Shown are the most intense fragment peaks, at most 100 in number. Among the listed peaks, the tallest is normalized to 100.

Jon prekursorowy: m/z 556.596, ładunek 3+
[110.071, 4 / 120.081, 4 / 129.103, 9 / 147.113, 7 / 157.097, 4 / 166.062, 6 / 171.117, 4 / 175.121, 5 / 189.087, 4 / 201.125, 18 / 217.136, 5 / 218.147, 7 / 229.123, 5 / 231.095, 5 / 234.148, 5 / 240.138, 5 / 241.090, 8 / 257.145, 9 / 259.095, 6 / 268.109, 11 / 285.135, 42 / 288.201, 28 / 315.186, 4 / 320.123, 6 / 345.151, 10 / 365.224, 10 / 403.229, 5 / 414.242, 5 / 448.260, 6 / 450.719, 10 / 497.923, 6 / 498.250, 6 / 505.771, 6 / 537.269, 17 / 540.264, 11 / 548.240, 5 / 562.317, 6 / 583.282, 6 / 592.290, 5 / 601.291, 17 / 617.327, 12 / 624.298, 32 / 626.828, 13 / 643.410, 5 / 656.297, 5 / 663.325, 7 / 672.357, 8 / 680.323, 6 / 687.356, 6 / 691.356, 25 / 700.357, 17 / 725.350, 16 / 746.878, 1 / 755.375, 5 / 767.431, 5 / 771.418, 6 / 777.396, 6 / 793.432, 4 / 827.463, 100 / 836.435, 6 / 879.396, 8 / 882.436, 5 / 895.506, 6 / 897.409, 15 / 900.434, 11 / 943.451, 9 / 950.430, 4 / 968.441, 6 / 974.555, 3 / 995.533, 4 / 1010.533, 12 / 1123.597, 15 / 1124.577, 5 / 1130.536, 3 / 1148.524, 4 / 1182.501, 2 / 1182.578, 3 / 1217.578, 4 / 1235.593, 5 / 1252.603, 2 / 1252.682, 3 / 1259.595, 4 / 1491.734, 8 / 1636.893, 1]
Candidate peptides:
* DLEKDVAGDTSGDFAK 0.99
Calculated mass: 1666.7686 Da | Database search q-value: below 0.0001 | Source protein: Annexin (LOC109062666, A0A8C1P2F6) | Stretches of unproven order: D1-L2, E3-D5, G8-D9, G12-D13
Peaks accounted for: imm. F = 120.081; y1-H2O = 129.103; y1 = 147.113; a2 = 201.125; y2 = 218.147; b2 = 229.123; y3 = 365.224; y5 = 537.269; b5-H2O = 583.282; b5 = 601.291; y6 = 624.298; a6 = 672.357; b6 = 700.357; y7 = 725.350; y9-H2O = 879.396; y9 = 897.409; b9 = 943.451; y10-H2O = 950.430; y10 = 968.441

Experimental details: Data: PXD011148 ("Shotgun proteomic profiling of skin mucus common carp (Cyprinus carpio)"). Organism: Cyprinus carpio. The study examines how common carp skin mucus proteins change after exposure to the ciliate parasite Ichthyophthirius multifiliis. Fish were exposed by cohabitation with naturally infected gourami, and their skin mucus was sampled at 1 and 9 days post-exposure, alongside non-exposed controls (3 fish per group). Mucus solubilized in urea/thiourea/CHAPS lysis buffer, sonicated; 1D SDS-PAGE, silver staining, in-gel trypsin digestion; nano-LC on a 25 cm PepMap C18 column, TripleTOF 5600+ with IDA library runs and SWATH quantification. Conditions of this sample: material: skin mucus; treatment: Ichthyophthirius multifiliis exposure by cohabitation; time: 9 days post-exposure; group: exposed 9 days. Digested with trypsin. Analysis was carried out on TripleTOF 5600.